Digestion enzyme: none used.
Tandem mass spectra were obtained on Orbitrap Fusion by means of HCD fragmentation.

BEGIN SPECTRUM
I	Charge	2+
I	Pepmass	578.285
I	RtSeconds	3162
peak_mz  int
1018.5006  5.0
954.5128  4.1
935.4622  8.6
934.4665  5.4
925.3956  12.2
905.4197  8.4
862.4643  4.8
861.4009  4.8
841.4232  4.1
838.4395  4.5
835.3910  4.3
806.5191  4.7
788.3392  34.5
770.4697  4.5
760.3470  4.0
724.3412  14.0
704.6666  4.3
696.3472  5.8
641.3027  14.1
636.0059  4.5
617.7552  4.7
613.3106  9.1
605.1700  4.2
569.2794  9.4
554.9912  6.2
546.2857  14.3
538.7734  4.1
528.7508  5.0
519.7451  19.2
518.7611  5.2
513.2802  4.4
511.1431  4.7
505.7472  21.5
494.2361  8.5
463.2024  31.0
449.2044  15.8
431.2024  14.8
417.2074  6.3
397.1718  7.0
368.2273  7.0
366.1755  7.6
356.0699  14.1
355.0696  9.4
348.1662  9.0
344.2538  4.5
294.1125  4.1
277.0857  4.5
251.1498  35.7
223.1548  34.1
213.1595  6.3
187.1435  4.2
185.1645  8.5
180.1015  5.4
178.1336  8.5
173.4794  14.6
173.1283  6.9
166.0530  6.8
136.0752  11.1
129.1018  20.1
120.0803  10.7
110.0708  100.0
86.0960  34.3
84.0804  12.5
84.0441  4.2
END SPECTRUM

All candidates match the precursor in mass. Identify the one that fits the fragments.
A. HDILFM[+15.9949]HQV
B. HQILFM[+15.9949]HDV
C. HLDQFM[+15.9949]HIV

C (HLDQFM[+15.9949]HIV). How many b and y ions does each candidate match? 3 for A, 2 for B and 11 for C.

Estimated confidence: 0.99
Ion assignments:
84.0441 immonium Q-NH3
86.0960 immonium L/I
110.0708 immonium H
120.0803 immonium F
213.1595 y2-H2O
223.1548 a2
251.1498 b2
348.1662 b3-H2O
366.1755 b3
368.2273 y3
463.2024 b7++
494.2361 b4
519.7451 b8++
546.2857 parent-CH4SO++
569.2794 parent-H2O++
613.3106 a5
641.3027 b5
724.3412 b6-CH4SO
760.3470 a6
788.3392 b6
841.4232 y7-CH4SO
861.4009 b7-CH4SO
905.4197 y7
925.3956 b7
1018.5006 y8